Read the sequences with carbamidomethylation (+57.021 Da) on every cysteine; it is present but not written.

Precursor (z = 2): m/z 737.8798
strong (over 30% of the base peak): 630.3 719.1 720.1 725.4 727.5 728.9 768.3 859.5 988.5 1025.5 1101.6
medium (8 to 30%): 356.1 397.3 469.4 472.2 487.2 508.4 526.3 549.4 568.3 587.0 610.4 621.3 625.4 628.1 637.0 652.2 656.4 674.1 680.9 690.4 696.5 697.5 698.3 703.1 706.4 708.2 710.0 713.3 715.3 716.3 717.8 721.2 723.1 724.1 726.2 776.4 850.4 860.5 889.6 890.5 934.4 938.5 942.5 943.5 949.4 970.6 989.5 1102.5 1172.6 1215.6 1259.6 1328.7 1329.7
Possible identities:
1. SGASAIEYAVEHLK: 0.99
Mods: none
Elemental formula: C65H103N17O22
Cleavages seen: 11 of 13
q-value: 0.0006
From protein: Carbonic anhydrase (KP509_08G069000, A0A8T2UE90)
Protein positions: 104-117
Residues whose order the peaks leave open: S1-A3
Explained peaks: 356.1 -> b5-H2O; 397.3 -> y3; 487.2 -> b6; 526.3 -> y4; 587.0 -> y10²⁺; 625.4 -> y5; 630.3 -> y11²⁺; 696.5 -> y6; 697.5 -> y6 M+1; 728.9 -> p-H2O²⁺; 850.4 -> b9; 859.5 -> y7; 860.5 -> y7 M+1; 949.4 -> b10; 988.5 -> y8; 989.5 -> y8 M+1; 1101.6 -> y9; 1102.5 -> y9 M+1; 1172.6 -> y10; 1215.6 -> b12; 1259.6 -> y11; 1328.7 -> b13; 1329.7 -> b13 M+1

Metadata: Sampled organism(s): Ceratopteris richardii. Conditions of this sample: run type: fraction series; material: frond extract; extract: native extract, size exclusion chromatography. Proteins were digested with trypsin. The instrument used was Orbitrap Fusion. Fragment masses are of low resolution, good to about 0.5 m/z.